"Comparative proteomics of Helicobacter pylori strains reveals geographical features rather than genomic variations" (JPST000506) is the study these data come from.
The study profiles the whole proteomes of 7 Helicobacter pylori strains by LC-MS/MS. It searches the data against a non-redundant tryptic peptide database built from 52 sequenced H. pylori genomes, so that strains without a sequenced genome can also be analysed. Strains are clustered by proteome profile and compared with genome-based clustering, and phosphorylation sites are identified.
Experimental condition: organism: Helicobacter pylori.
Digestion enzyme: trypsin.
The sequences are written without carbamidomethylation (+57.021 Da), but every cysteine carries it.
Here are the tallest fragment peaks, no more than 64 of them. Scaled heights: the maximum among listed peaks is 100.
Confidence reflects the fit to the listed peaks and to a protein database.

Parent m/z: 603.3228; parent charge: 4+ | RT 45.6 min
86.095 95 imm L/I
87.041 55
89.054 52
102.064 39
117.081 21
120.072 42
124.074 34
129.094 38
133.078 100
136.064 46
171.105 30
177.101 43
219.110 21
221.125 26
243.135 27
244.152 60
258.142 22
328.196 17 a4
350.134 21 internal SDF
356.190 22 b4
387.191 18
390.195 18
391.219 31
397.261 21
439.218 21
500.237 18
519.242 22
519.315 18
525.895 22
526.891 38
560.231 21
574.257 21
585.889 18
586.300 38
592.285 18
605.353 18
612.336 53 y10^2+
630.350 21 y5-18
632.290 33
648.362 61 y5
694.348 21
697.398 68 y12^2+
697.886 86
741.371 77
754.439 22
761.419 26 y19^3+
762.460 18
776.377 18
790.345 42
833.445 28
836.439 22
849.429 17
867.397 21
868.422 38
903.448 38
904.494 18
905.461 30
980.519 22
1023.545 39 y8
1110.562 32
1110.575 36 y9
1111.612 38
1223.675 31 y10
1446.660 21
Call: GALNKEQYLGLLSDFLEKFPK
Posterior probability: 0.90
PTMs: none
Molecular formula: C113H176N26O32
Matched intensity: 23%
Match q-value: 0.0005
Precursor neutral mass: 2409.262 Da